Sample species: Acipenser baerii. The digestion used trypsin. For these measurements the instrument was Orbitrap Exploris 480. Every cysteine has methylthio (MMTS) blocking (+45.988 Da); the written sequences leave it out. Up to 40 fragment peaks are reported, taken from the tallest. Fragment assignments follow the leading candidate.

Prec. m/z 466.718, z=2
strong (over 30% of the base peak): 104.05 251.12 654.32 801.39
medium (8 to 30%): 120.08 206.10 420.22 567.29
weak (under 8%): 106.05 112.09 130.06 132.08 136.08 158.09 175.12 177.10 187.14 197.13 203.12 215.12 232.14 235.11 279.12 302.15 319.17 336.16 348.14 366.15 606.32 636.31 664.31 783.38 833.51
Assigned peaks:
175.12,y_1 +R
319.17,y_3 +GS
420.22,y_4 +T
567.29,y_5 +F
654.32,y_6 +S
801.39,y_7 +F
279.12,b_2 +MF
366.15,b_3 +S
158.09,y_1-17
302.15,y_3-17
636.31,y_6-18
783.38,y_7-18
348.14,b_3-18
251.12,a_2
235.11,FS internal
104.05,immonium M
112.09,immonium R-17
120.08,immonium F
Call: MFSFTGSR
Match confidence: 99%
PTMs: none
Cleavages seen: 6 of 7
Precursor neutral mass: 931.421 Da
Order not shown by the fragments: G6-S7